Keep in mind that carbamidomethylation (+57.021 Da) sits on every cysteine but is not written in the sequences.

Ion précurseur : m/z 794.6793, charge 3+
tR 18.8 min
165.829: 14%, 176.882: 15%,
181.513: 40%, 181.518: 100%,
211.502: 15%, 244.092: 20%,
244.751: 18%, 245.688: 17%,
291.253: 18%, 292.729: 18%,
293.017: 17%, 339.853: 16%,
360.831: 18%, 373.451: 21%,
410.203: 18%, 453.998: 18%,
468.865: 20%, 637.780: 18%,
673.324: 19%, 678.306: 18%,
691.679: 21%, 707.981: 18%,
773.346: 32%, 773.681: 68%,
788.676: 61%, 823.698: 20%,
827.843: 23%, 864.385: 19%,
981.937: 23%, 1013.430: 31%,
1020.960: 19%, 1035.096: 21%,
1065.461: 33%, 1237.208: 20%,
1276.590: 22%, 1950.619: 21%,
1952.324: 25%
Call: ENIAYHM[+15.9949]AYAHQCVSEASER [90%]
Modified residues: oxidation on M7; Theoretical neutral mass: 2381.0165 Da; Precursor error: -0.2 ppm; Matched intensity: 33%; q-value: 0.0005; Precursor neutral mass: 2381.016 Da; Order taken from the database: E1-N2, A4-H6, M7-H11, Q12-V14, S15-R20
Interpreted peaks:
165.829: 14% [unassigned], 176.882: 15% [unassigned],
181.513: 40% [unassigned], 181.518: 100% [unassigned],
211.502: 15% [unassigned], 244.092: 20% [b2],
244.751: 18% [unassigned], 245.688: 17% [unassigned],
291.253: 18% [unassigned], 292.729: 18% [unassigned],
293.017: 17% [unassigned], 339.853: 16% [unassigned],
360.831: 18% [unassigned], 373.451: 21% [unassigned],
410.203: 18% [b4-H2O], 453.998: 18% [unassigned],
468.865: 20% [unassigned], 637.780: 18% [unassigned],
673.324: 19% [unassigned], 678.306: 18% [y6],
691.679: 21% [unassigned], 707.981: 18% [unassigned],
773.346: 32% [prec-CH4SO^3], 773.681: 68% [prec-CH4SO^3 M+1],
788.676: 61% [prec-H2O^3], 823.698: 20% [unassigned],
827.843: 23% [y14^2], 864.385: 19% [unassigned],
981.937: 23% [unassigned], 1013.430: 31% [y17^2],
1020.960: 19% [unassigned], 1035.096: 21% [unassigned],
1065.461: 33% [y9], 1237.208: 20% [unassigned],
1276.590: 22% [unassigned], 1950.619: 21% [unassigned],
1952.324: 25% [unassigned]

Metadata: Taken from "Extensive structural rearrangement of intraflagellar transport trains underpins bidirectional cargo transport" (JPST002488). Sample from Chlamydomonas reinhardtii. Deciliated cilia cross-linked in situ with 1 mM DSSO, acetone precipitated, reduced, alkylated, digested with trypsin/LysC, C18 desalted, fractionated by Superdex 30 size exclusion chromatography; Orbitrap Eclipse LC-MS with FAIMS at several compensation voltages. Sample conditions: strain: CC-4422 (dhc1b-3, mt+); genotype: dhc1b-3 temperature-sensitive dynein-2 heavy chain mutant; material: cilia; treatment: 34 °C for 10 hours, in situ DSSO cross-linking; medium: Tris-acetate-phosphate (TAP); extract: DSSO cross-linked peptides, size exclusion chromatography fraction; fraction: SEC C4. Cleaved with trypsin. The peptides were measured on Orbitrap Eclipse.